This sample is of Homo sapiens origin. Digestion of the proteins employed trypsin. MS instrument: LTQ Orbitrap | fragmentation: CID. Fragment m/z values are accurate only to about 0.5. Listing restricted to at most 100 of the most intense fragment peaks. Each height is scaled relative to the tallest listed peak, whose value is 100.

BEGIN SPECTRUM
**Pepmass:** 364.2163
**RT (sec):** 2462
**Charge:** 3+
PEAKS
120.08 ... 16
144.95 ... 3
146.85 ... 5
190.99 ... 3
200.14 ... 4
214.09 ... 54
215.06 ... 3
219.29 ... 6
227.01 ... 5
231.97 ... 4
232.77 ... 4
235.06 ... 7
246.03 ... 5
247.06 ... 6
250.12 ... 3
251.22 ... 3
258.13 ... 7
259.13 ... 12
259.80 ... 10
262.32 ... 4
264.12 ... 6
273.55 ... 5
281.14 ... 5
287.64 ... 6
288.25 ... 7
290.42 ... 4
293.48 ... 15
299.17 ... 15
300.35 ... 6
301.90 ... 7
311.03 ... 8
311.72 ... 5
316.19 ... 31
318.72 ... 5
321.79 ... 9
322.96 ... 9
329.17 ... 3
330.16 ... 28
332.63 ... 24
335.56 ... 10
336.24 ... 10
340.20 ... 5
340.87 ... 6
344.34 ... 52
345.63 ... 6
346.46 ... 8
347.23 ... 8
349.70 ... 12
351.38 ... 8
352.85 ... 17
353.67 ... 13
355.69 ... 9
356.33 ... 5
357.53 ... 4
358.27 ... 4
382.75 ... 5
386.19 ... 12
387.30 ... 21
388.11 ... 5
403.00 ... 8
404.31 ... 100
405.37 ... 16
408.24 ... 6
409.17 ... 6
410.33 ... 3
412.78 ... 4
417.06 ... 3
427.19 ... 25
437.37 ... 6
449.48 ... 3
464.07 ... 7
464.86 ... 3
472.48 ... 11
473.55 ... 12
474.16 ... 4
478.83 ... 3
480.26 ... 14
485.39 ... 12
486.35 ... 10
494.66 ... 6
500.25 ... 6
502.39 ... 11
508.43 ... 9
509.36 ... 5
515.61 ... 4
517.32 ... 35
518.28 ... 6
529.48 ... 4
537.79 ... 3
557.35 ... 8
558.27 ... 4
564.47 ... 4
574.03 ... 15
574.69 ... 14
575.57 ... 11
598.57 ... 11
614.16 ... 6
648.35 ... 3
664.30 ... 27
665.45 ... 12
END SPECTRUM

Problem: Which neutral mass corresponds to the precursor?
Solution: The neutral mass is 1089.627 Da, from (m/z − 1.00728) × 3.

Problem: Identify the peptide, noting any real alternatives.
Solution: KGIQFLQEK
Reliability: 99%
Alternative assignments: nothing close

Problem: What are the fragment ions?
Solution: imm(F) at 120.08, b4++ at 214.09, y2-H2O+ at 258.13, y4++ or y2-NH3+ at 259.13, b3+ at 299.17, y5++ at 332.63, b6++ at 344.34, y3-H2O+ at 386.19, y3+ at 404.31, y3+ iso1 at 405.37, b4+ at 427.19, y4+ at 517.32, y4+ iso1 at 518.28, y5+ at 664.30, y5+ iso1 at 665.45